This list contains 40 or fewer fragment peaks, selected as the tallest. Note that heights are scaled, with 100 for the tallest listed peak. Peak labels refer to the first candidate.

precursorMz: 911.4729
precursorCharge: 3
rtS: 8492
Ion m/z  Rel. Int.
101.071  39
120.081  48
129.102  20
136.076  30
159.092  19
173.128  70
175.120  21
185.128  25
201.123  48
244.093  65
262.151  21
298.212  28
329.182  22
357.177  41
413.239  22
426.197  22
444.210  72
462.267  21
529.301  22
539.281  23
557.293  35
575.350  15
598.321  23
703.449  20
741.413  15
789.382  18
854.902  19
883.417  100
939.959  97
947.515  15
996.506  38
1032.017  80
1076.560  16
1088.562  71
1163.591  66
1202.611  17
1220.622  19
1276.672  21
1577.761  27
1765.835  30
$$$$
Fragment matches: 883.417 -> y15++ | 939.959 -> y16++ | 1032.017 -> y18++ | 444.210 -> b4 | 1088.562 -> y19++ | 173.128 -> a2 | 1163.591 -> y10 | 244.093 -> internal QD | 201.123 -> b2 | 357.177 -> internal LQD | 101.071 -> imm. Q | 996.506 -> y17++ | 557.293 -> b5 | 1765.835 -> y15 | 298.212 -> internal IIA | 1577.761 -> y13 | 185.128 -> internal IA | 539.281 -> b5-H2O | 413.239 -> internal DIIA | 529.301 -> a5 | 426.197 -> b4-H2O | 329.182 -> b3 | 462.267 -> y4 | 1276.672 -> y11 | 175.120 -> y1 | 262.151 -> y2 | 703.449 -> y6 | 854.902 -> y14++ | 789.382 -> y13++ | 1202.611 -> y21++ | 1076.560 -> y9 | 741.413 -> b7 | 575.350 -> y5 | 947.515 -> y8
Peptide: SLQDIIAILGMD[Carbamidomethyl]ELSEEDKLTVSR - 0.40 or SLQDIIAILGMDE[Carbamidomethyl]LSEEDKLTVSR - 0.35

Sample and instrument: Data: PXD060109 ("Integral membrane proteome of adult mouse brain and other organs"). Organism of origin: Mus musculus. Sample details: genotype: wild type; material: bladder; extract: integral membrane fraction (carbonate-extracted); time: adult. Protease used: trypsin.